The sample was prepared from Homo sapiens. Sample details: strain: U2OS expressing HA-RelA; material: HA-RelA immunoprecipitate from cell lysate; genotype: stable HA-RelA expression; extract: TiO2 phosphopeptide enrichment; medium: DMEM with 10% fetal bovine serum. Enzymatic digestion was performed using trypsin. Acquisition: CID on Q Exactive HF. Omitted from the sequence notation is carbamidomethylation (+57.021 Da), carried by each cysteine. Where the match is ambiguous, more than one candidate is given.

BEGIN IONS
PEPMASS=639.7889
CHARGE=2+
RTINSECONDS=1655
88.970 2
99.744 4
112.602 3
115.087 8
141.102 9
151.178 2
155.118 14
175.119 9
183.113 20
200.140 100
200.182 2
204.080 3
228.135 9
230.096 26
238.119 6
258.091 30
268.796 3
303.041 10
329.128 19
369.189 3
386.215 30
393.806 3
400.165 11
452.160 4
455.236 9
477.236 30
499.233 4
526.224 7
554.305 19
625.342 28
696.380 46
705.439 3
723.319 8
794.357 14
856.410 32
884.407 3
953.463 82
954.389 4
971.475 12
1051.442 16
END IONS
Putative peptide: NIPCAAVS(ph)PNR (99%)
Molecular formula: C49H84N17O19PS; Precursor error: +3.5 ppm; Explained intensity: 83%; Source protein: Krueppel-like factor 10 (KLF10, Q13118); Position in protein: 199-209; Species: Homo sapiens
Interpreted peaks:
175.119 → y1
386.215 → y3
723.319 → y6
794.357 → y7
954.389 → y8
1051.442 → y9
526.224 → y9(2+)
228.135 → b2
369.189 → y3-NH3
455.236 → y4-H3PO4
554.305 → y5-H3PO4
625.342 → y6-H3PO4
696.380 → y7-H3PO4
856.410 → y8-H3PO4
953.463 → y9-H3PO4
477.236 → y9-H3PO4(2+)
200.140 → a2
230.096 → internal PC-CO
258.091 → internal PC
329.128 → internal PCA
400.165 → internal PCAA
499.233 → internal PCAAV